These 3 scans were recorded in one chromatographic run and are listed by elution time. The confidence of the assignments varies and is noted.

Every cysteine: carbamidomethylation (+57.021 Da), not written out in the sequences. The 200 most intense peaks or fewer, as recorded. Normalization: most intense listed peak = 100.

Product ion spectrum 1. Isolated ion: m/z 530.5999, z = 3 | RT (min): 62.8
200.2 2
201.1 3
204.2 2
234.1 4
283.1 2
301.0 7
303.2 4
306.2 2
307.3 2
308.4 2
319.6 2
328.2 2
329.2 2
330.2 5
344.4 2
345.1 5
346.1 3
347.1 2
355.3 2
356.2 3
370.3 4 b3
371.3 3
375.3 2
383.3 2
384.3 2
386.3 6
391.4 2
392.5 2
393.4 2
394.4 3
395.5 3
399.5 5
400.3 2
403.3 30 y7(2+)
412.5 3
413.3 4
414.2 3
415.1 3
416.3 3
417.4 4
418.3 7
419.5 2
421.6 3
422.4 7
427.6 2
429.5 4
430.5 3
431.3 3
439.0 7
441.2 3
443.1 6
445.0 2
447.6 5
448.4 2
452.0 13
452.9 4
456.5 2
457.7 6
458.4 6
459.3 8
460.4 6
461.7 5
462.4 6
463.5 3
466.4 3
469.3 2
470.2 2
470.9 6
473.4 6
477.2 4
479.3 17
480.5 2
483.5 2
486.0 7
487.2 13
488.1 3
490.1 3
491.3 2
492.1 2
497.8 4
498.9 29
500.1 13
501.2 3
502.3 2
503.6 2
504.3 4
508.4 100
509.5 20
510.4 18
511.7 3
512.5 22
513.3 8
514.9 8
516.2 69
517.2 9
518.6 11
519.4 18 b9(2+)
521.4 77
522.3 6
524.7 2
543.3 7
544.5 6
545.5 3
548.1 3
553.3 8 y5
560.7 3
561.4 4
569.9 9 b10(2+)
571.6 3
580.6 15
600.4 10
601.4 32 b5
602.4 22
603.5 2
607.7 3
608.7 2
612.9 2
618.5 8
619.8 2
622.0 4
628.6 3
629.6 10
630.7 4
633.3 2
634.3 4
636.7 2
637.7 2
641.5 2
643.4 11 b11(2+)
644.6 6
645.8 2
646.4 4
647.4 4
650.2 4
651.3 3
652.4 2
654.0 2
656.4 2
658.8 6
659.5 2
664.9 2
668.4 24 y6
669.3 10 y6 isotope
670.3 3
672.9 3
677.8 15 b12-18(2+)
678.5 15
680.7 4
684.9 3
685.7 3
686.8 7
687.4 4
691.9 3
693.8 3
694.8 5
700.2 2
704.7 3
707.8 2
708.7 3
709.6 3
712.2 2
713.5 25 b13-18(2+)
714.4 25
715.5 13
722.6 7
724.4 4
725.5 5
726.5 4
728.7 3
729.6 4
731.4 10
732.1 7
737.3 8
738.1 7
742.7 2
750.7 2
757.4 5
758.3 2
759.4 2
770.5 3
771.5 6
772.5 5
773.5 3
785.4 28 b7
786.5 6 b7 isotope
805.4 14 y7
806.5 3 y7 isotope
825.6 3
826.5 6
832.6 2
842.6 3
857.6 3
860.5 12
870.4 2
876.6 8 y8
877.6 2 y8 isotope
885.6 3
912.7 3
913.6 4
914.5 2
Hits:
1. (carb)-GIRCALAHDTFSAK [more likely than not]

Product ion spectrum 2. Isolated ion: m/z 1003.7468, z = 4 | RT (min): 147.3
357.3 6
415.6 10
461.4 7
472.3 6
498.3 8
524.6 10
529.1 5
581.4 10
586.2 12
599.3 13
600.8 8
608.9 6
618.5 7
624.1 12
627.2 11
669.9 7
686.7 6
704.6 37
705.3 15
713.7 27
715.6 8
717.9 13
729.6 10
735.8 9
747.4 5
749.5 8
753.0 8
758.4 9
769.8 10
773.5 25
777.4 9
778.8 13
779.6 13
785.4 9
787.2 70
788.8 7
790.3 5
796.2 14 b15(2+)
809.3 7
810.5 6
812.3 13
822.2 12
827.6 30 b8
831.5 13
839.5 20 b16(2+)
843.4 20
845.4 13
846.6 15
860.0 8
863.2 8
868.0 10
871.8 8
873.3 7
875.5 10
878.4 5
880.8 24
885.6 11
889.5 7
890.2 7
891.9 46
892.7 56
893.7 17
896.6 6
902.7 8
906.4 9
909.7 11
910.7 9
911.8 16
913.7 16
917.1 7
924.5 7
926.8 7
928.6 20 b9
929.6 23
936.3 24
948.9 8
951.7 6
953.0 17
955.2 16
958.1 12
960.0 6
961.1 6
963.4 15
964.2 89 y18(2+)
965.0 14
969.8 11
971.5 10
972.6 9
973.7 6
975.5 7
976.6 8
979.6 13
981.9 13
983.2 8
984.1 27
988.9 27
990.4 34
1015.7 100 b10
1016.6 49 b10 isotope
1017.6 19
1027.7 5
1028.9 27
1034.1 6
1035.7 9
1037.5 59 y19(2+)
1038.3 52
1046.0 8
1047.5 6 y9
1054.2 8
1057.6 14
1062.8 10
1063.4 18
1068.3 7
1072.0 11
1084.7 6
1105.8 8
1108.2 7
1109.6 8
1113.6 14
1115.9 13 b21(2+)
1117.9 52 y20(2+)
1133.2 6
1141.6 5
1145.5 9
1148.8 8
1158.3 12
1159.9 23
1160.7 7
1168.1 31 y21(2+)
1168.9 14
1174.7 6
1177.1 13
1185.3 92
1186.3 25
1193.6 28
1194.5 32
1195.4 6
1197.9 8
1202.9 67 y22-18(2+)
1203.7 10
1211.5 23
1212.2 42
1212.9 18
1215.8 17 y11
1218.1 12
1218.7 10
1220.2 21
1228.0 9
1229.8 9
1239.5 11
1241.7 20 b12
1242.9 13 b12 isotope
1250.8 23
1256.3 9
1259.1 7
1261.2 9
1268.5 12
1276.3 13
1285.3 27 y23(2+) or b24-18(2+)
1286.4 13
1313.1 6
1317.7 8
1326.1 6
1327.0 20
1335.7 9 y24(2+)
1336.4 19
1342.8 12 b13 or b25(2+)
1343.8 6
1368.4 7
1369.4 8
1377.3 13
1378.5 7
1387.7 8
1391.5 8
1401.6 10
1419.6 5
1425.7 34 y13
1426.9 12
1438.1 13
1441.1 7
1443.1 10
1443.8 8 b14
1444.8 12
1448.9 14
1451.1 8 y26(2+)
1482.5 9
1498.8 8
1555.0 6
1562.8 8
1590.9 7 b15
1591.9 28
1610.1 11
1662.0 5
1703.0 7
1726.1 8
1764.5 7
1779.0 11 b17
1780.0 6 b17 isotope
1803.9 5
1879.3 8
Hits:
1. (carb)-LAGTERGVTSPETTFSTCFGSPFLPLPAHVYAEMLGK [about even]

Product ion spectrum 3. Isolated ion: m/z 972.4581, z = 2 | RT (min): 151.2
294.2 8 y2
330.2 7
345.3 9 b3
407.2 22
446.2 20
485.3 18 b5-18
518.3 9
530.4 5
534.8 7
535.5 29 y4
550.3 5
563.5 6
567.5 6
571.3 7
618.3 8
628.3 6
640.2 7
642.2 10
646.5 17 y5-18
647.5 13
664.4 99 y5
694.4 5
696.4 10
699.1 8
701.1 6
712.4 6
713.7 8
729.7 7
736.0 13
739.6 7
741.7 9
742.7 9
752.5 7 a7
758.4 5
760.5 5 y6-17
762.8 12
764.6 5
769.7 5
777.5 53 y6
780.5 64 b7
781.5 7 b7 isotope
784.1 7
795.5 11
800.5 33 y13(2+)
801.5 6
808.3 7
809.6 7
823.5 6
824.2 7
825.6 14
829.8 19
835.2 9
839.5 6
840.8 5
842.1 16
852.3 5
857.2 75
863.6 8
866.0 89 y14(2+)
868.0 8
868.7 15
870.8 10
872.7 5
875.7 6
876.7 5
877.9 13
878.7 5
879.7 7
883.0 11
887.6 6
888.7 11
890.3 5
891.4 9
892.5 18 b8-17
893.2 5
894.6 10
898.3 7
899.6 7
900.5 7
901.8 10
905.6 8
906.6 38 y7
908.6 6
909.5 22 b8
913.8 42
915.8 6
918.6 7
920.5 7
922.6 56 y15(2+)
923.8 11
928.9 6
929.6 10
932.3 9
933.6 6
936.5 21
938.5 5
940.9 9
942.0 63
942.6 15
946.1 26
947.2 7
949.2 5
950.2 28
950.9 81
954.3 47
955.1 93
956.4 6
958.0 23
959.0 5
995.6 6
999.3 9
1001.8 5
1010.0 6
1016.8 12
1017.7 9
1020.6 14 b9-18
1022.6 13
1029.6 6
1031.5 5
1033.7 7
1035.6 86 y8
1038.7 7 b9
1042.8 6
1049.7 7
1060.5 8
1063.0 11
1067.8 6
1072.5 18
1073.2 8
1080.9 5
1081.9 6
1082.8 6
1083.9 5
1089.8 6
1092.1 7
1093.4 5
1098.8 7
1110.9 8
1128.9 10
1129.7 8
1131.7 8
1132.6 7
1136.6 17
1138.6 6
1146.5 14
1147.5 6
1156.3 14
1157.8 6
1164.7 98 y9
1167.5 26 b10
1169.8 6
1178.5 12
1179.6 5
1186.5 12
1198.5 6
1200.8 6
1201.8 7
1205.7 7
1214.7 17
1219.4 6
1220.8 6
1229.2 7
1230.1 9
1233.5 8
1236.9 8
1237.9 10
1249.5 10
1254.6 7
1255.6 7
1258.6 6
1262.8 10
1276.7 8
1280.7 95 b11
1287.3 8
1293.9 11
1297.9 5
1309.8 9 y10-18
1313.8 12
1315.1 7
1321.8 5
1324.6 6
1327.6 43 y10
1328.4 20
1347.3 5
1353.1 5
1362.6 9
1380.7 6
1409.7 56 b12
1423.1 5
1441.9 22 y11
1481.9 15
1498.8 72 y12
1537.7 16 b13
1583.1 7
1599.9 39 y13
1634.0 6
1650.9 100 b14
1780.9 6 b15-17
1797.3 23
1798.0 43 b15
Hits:
1. (carb)-GIMTGNYEEEIEQLFK [highly likely]
Theoretical neutral mass: 1942.8982 Da
Error: +1.7 ppm
Residues the ladder does not order: none

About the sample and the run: Source organism: Bacillus subtilis subsp. subtilis str. 168. Sample conditions: strain: 168 trp+; material: cells; extract: Lys-C digest; method: LTQ Orbitrap Elite, CID. How were the ions fragmented? By CID. Fragments were measured at unit resolution, so match them within 0.5 m/z.